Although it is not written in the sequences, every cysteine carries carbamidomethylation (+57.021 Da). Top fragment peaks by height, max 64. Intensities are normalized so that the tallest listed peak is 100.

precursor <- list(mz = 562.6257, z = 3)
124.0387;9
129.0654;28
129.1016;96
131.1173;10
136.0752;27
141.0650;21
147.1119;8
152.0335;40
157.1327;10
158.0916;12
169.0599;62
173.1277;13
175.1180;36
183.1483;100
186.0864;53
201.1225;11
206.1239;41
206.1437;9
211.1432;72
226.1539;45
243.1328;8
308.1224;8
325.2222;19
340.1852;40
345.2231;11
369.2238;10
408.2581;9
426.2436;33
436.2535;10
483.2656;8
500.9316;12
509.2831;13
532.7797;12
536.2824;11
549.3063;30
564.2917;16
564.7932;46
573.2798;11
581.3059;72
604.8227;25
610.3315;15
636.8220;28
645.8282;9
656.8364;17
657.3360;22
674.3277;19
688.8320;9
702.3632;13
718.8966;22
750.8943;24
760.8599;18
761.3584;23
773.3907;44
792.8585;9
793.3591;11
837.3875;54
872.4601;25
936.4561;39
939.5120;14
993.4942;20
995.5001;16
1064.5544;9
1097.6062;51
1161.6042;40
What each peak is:
- 175.12: y1
- 369.22: y3
- 426.24: y4
- 573.28: y5
- 674.33: y6
- 837.39: y7
- 936.46: y8
- 1064.55: y9
- 532.78: y9 2+
- 1161.60: y10
- 581.31: y10 2+
- 645.83: y11 2+
- 702.36: y12 2+
- 750.89: y13 2+
- 500.93: y13 3+
- 186.09: b2
- 509.28: y5-CH4SO
- 610.33: y6-CH4SO
- 773.39: y7-CH4SO
- 872.46: y8-CH4SO
- 1097.61: y10-CH4SO
- 549.31: y10-CH4SO 2+
- 636.82: y11-H2O 2+
- 718.90: y13-CH4SO 2+
- 169.06: b2-NH3
- 158.09: a2
- 325.22: internal-PKV
- 340.19: internal-PLE
- 136.08: immonium Y
Best match: GQPLEPKVYTM(ox)GPPR
Chance of being right: 0.99
Modified residues: oxidation on M11 | Chemical formula: C75H120N20O22S | Theoretical neutral mass: 1684.8607 Da | Mass error: -3.2 ppm | Bond coverage: 12 of 14 | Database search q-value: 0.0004

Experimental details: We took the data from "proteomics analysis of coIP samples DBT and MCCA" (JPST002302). The sample originates from Mus musculus. Sample conditions: genotype: wild type; treatment: anti-DBT antibody pull-down. The digesting enzyme was trypsin. MS/MS on Q Exactive, fragmentation by HCD.